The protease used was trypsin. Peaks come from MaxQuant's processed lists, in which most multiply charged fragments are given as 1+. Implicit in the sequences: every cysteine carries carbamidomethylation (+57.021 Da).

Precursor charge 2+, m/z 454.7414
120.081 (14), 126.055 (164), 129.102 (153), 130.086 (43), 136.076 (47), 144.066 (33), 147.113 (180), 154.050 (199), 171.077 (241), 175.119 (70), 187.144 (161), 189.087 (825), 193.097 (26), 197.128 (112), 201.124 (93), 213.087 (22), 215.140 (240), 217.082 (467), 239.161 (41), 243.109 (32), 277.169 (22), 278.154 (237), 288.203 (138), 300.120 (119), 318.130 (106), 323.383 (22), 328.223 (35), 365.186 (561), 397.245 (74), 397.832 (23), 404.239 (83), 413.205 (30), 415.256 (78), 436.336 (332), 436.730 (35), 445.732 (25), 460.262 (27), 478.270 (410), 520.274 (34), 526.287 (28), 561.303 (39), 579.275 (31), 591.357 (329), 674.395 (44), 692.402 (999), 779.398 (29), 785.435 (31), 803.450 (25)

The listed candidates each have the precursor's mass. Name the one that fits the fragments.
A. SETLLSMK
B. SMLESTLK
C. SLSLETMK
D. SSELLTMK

Which one? A, SETLLSMK. b and y ions matched: 8 for A, 1 for B, 3 for C and 2 for D.

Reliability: 0.99
Labelled peaks: 129.102 = y1-H2O, 130.086 = y1-NH3, 147.113 = y1, 187.144 = TL-CO internal, 189.087 = a2, 197.128 = TL-H2O internal, 201.124 = LS internal, 215.140 = TL internal, 217.082 = b2, 278.154 = y2, 300.120 = b3-H2O, 318.130 = b3, 328.223 = TLL internal, 365.186 = y3, 413.205 = b4-H2O, 415.256 = TLLS internal, 460.262 = y4-H2O, 478.270 = y4, 526.287 = b5-H2O, 591.357 = y5, 674.395 = y6-H2O, 692.402 = y6